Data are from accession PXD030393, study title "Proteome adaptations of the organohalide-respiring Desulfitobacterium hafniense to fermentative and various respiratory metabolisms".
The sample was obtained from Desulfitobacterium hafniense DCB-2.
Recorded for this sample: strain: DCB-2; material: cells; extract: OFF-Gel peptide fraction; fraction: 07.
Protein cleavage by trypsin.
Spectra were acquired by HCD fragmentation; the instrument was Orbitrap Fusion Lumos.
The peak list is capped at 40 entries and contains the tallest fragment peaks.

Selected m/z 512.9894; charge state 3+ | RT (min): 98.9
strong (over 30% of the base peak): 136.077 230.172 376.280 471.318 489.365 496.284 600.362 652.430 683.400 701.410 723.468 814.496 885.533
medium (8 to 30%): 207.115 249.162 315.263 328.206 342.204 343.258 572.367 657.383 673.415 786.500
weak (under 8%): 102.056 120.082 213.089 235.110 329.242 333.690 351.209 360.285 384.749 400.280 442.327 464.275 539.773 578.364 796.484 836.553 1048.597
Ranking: {"(+229.16)-IQETIAYLK(+229.16)": "99%"}
Mods: a TMT 6/10/11-plex tag on the N-terminus and a TMT 6/10/11-plex tag on K9
Elemental formula: C66[13C]8H123N13[15N]2O19
Precursor error: +8.8 ppm
Share of listed intensity explained: 85%
Bonds covered: 8 of 8
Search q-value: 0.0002
Protein match: DNA gyrase subunit A (gyrA, B8FXX1)
Position in protein: 449-457
Observed mass: 1535.946 Da
Residues whose order the peaks leave open: none
Annotated peaks:
102.06  imm. E
136.08  imm. Y
207.12  internal AY-CO
230.17  intact tag
235.11  internal AY
315.26  a1
343.26  b1
376.28  y1
471.32  b2
489.37  y2
572.37  a3
600.36  b3
652.43  y3
673.42  a4
683.40  b4-H2O
701.41  b4
723.47  y4
786.50  a5
796.48  b5-H2O
814.50  b5
836.55  y5
885.53  b6
1048.60  b7